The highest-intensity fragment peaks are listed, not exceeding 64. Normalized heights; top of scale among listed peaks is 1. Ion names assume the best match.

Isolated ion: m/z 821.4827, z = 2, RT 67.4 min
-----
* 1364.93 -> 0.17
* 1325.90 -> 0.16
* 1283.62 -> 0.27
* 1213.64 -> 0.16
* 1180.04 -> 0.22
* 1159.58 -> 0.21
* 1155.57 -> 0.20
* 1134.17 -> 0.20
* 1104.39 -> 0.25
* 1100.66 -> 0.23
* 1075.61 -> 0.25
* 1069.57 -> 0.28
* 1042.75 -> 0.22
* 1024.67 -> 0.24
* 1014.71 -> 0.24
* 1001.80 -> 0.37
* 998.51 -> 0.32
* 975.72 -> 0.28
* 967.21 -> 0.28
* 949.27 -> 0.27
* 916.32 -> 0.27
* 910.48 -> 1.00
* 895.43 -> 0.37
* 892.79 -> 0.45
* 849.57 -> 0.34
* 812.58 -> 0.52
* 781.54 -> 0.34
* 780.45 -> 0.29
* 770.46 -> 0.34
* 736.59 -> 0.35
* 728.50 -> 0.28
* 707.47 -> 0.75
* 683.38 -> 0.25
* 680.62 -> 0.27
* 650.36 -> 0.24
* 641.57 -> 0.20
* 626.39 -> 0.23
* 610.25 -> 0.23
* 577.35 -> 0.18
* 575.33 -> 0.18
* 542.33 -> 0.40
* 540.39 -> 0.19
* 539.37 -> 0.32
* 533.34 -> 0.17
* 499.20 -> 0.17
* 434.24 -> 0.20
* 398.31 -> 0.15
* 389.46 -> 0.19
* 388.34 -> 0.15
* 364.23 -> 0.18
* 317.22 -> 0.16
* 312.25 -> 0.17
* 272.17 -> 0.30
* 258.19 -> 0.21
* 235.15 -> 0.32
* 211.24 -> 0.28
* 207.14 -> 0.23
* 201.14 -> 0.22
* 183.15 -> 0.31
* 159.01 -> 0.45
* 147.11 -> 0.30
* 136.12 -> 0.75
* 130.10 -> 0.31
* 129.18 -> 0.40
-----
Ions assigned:
y(1) +K: 147.11
y(3) +GL: 317.22
y(4) +A: 388.34
y(10): 1014.71
y(13)²⁺ +ERN: 707.47
b(9): 1042.75
b(10) +L: 1155.57
b(12) +VA: 1325.90
y(1)-H2O: 129.18
b(2)-H2O: 211.24
b(5)-H2O: 610.25
b(9)-H2O: 1024.67
a(2): 201.14
precursor-H2O²⁺: 812.58
Leading candidate: VEERNTISLLVAGLK (confidence 98%)
Mods: none
Calculated mass: 1640.9461 Da
Mass error: +2.9 ppm
Backbone bonds with an ion: 7 of 14
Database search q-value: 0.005

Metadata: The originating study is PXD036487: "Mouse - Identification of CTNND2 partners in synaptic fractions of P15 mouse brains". Material from Mus musculus was analysed. Sample details: strain: Swiss; material: brain synaptic membrane fraction; time: postnatal day 15. Digest: trypsin. Tandem mass spectra were obtained on Orbitrap Fusion by means of HCD fragmentation. The fragment scans are low resolution (about ±0.5 m/z).